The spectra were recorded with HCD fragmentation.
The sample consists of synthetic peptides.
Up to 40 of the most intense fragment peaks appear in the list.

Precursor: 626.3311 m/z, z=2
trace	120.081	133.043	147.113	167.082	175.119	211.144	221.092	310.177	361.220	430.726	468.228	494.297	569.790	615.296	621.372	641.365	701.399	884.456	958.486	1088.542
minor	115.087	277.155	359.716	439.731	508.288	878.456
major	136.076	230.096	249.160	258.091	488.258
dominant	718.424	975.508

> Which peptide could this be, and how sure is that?
LYPC[Carbamidomethyl]PLFSVR
Est. probability: 99%

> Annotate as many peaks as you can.
120.08	Imm-F
133.04	Imm-C(cam)
136.08	Imm-Y
175.12	y1
211.14	internal PL
230.10	internal PC[Carbamidomethyl]-CO
249.16	a2
258.09	internal PC[Carbamidomethyl]
277.16	b2
359.72	y6++
361.22	y3
430.73	y7-H2O++
439.73	y7++
468.23	internal PC[Carbamidomethyl]PL
488.26	y8++
508.29	y4
569.79	y9++
615.30	internal PC[Carbamidomethyl]PLF
621.37	y5
701.40	y6-NH3
718.42	y6
878.46	y7
958.49	y8-NH3
975.51	y8
Probable co-eluting peptide: YGFDQFALYK (2+, m/z 626.31): y1 147.11, b2 221.09, y2 310.18, y4 494.30, y5 641.37, y7 884.46, y9 1088.54